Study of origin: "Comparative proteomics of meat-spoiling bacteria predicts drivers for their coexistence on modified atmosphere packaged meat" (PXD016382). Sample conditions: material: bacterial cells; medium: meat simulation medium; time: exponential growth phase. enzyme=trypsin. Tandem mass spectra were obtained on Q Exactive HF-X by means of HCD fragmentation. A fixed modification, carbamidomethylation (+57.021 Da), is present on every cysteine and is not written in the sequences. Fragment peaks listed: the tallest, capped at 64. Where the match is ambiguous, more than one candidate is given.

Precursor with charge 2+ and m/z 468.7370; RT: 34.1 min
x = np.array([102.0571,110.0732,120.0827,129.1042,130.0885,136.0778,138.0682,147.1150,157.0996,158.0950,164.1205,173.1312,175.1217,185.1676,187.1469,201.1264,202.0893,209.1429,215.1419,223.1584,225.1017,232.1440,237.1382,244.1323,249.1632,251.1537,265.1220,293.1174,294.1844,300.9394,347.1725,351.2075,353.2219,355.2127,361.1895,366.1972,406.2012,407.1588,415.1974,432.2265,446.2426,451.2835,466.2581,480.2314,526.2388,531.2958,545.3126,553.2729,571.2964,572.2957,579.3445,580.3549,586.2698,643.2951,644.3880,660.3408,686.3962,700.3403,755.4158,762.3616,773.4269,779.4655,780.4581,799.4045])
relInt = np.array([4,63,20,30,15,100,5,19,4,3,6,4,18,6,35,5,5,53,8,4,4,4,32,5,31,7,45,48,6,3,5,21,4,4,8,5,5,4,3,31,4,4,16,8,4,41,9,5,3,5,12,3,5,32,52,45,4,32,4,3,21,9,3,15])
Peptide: HVFSDGFK (prob. 0.90)
PTMs: none
Source protein: CDP-diacylglycerol--glycerol-3-phosphate 3-phosphatidyltransferase (pgsA, A0A1D2LKF2)
Organism: Brochothrix thermosphacta
Marked peaks: Imm-H (110.0732), a2+ (209.1429), y6+ (700.3403), b6+ (643.2951), b2+ (237.1382), y1-H2O+ (129.1042), y3+ (351.2075), Imm-F (120.0827), y1+ (147.1150), y7+ (799.4045), y1-NH3+ (130.0885), y2+ (294.1844), y5+ (553.2729), b5+ (586.2698), b3-H2O+ (366.1972), internal FSDG (407.1588)
Probable co-eluting peptide: INNKYEIVAGER, charge 3, m/z 469.26; its peaks: y1+ (175.1217), y3+ (361.1895), y4+ (432.2265), y5+ (531.2958), y7+ (773.4269)